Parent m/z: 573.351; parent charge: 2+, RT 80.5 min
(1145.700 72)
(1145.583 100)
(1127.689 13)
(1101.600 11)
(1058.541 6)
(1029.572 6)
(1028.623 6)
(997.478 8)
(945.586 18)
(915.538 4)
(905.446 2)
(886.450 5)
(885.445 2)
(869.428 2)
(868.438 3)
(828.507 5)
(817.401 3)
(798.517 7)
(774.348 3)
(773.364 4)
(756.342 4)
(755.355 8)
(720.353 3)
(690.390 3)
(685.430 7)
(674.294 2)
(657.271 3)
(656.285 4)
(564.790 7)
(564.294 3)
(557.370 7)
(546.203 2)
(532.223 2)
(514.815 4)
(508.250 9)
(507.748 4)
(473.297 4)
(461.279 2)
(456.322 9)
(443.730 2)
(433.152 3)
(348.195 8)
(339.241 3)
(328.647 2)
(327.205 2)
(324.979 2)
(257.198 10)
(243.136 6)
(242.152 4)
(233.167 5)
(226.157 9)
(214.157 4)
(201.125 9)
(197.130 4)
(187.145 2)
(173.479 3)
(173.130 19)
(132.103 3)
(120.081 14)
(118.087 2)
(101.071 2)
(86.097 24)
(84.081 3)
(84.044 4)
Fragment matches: y1 118.087; y4 456.322; y5 557.370; y6 685.430; y7 798.517; y8 945.586; y8^2 473.297; b2 201.125; b3 348.195; b4 461.279; b6 690.390; b8 915.538; b9 1028.623; b9^2 514.815; a2 173.130; p 1145.700; int TPK 327.205; int PKI 339.241; imm Q-NH3 84.044; imm K-NH3 84.081; imm L/I 86.097; imm Q 101.071; imm F 120.081
Peptide: SLFLQTPKIV (confidence 99%)
Chemical formula: C55H92N12O14
Theoretical neutral mass: 1144.6856 Da
Intensity explained: 45%
Backbone bonds with an ion: 7 of 9
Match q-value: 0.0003
Protein match: L-lactate dehydrogenase B chain (LDHB, P07195)
Taxon: Homo sapiens
Observed mass: 1144.687 Da

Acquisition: Biological source: Homo sapiens. The sample: run type: fraction series; strain: SK-N-MC expressing HLA-A*02:01; material: cells; health: Ewing sarcoma; treatment: untreated; extract: HLA class I peptides (bb7.2 immunoprecipitation); fraction: 10. Enzyme field: none; sample not digested. Instrument for these spectra: Orbitrap Fusion.